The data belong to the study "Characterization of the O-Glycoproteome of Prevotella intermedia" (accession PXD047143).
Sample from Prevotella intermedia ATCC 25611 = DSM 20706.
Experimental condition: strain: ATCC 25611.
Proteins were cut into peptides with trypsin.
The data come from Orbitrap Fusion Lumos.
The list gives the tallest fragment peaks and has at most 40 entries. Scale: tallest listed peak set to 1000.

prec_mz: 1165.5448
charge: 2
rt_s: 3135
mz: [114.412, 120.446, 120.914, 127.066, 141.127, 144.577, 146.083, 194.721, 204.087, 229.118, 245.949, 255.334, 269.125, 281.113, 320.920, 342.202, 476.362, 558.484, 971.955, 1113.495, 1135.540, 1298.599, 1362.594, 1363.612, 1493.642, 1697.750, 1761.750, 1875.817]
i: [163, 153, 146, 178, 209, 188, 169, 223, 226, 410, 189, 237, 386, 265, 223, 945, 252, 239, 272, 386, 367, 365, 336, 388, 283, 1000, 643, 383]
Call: IDLLNPGNMYSFTAEQDM(ox)VR
Confidence: 90%
Molecular formula: C100H156N26O34S2; Mass error: +1.4 ppm; Explained intensity: 55%; Backbone bonds with an ion: 6 of 19; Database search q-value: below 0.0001; Measured neutral mass: 2329.075 Da; Residues whose order the peaks leave open: I1-D2, P6-N8, Y10-R20
Ion assignments: y11 (1362.59); y12 (1493.64); y15 (1761.75); y16 (1875.82); b2 (229.12); b3 (342.20); y10-CH4SO (1135.54); y11-CH4SO (1298.60); y15-CH4SO (1697.75); int(NPG) (269.13)